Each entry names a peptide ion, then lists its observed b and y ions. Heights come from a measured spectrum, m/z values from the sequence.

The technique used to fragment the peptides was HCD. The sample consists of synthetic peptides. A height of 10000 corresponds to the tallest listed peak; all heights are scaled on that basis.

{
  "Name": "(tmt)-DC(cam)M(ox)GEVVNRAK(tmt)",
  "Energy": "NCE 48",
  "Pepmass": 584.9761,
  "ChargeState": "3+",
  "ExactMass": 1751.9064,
  "mass": [302.211, 345.197, 359.232, 376.276, 408.766, 447.313, 458.301, 505.228, 522.822, 551.333, 603.414, 652.263, 709.285, 717.457, 816.525, 838.327, 915.594, 1101.658],
  "intensity": [700, 10000, 700, 7798, 700, 8901, 3201, 3701, 300, 1899, 300, 400, 600, 500, 600, 700, 400, 300],
  "ann": ["y3(2+)", "b1", "y4(2+)", "y1", "y5(2+)", "y2", "y6(2+)", "b2", "y7(2+)", "y8(2+)", "y3", "b3", "b4", "y4", "y5", "b5", "y6", "y8"]
}

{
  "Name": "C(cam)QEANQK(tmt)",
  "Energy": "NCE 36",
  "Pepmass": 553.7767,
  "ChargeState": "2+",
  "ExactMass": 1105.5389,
  "mass": [289.096, 376.276, 418.139, 504.334, 618.377, 689.414, 818.457],
  "intensity": [8999, 8701, 5498, 7798, 8501, 10000, 7598],
  "ann": ["b2", "y1", "b3", "y2", "y3", "y4", "y5"]
}

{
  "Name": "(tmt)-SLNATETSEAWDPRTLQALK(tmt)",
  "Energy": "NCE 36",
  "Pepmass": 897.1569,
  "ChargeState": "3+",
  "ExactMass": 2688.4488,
  "mass": [317.202, 376.276, 430.286, 489.360, 544.329, 560.397, 578.374, 615.366, 688.456, 716.414, 764.446, 845.457, 946.504, 1033.536, 1155.741, 1162.579, 1233.616, 1534.722],
  "intensity": [300, 800, 200, 200, 400, 300, 10000, 300, 200, 300, 100, 400, 200, 200, 400, 400, 400, 1300],
  "ann": ["b1", "y1", "b2", "y2", "b3", "y3", "y8(2+)", "b4", "y4", "b5", "y11(2+)", "b6", "b7", "b8", "y8", "b9", "b10", "b12"]
}

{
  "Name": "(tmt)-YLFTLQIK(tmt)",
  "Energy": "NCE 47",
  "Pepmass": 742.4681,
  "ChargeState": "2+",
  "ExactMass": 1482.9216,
  "mass": [376.276, 393.234, 489.360, 506.318, 617.418, 653.386, 730.502, 754.434, 831.550, 867.518, 995.576],
  "intensity": [4600, 10000, 2100, 5298, 1000, 3000, 500, 2000, 200, 400, 200],
  "ann": ["y1", "b1", "y2", "b2", "y3", "b3", "y4", "b4", "y5", "b5", "b6"]
}